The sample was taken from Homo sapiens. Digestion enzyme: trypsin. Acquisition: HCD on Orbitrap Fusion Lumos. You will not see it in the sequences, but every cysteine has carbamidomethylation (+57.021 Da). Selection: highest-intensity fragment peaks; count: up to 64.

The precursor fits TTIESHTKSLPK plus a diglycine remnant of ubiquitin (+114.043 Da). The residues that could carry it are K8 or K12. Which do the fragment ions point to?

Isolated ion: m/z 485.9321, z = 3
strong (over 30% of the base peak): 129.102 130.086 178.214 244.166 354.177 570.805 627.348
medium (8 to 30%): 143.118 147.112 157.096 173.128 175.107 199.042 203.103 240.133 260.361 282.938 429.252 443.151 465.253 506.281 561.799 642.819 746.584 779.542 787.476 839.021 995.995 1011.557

Take y1 at 147.112 and y2 at 244.166: this evidence fits K8 and not K12. Site = K8; peptide = TTIESHTK(gg)SLPK.

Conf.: high
Fragment matches: y1 (147.112), y2 (244.166), y6 (787.476), y8 (1011.557), y8^2 (506.281), y9^2 (570.805), y10^2 (627.348), b2 (203.103), y1-H2O (129.102), y1-NH3 (130.086), y9-H2O^2 (561.799), a2 (175.107)